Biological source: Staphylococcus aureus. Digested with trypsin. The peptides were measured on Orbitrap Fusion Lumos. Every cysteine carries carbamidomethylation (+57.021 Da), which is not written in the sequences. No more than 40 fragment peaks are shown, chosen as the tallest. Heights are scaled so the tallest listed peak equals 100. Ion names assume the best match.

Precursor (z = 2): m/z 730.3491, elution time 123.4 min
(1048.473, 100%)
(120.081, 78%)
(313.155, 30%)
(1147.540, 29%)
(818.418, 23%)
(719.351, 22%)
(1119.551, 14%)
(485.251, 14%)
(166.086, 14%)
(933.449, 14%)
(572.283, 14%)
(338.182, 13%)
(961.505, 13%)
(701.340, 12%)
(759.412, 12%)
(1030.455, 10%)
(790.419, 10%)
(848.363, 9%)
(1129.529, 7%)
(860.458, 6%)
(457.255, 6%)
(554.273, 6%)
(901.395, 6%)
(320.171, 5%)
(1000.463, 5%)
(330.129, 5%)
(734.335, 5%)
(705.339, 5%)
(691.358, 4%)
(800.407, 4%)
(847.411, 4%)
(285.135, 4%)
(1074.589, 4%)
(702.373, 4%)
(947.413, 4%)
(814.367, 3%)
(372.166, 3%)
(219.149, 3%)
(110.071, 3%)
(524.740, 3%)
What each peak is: 1048.473 (b9), 120.081 (F immonium), 313.155 (y2), 1147.540 (b10), 818.418 (b7), 719.351 (b6), 1119.551 (a10), 485.251 (b4), 166.086 (y1), 933.449 (b8), 572.283 (b5), 338.182 (b3), 701.340 (b6-H2O), 1030.455 (b9-H2O), 1129.529 (b10-H2O), 457.255 (a4), 554.273 (b5-H2O), 320.171 (b3-H2O), 330.129 (int VDD), 691.358 (a6), 800.407 (b7-H2O), 285.135 (int HF), 372.166 (int SHF), 110.071 (H immonium), 524.740 (b9++)
Leading candidate: LSHFSFVDDVFF
Estimated probability: 99%
PTMs: none | Calculated mass: 1458.6820 Da | Precursor neutral mass: 1458.684 Da | Termini: one end was not made by the enzyme